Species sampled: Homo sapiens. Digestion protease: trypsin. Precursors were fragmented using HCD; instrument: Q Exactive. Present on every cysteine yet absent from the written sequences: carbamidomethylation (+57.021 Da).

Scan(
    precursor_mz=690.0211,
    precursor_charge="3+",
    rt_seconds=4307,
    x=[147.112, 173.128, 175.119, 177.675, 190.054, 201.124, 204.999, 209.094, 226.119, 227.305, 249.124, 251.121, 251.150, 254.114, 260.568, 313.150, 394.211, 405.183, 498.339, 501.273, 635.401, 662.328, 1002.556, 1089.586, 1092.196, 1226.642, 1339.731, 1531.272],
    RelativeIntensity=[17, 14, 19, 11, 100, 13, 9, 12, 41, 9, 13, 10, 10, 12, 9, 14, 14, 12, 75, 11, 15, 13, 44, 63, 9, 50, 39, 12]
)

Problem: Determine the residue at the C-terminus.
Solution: Arginine (R)

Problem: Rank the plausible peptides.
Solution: {"[Acetyl]-M[Oxidation]QPQSVLHSGYFHPLLR": 0.99}

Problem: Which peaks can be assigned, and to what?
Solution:
| m/z | ion |
|---|---|
| 190.054 | b1 |
| 498.339 | y4 |
| 1089.586 | y9 |
| 1226.642 | y10 |
| 1002.556 | y8 |
| 226.119 | int(QP) |
| 1339.731 | y11 |
| 175.119 | y1 |
| 635.401 | y5 |
| 313.150 | int(PQS) |
| 254.114 | b2-CH4SO |
| 251.150 | int(LH) |

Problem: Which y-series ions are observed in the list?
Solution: y1, y4, y5, y8, y9, y10 and y11.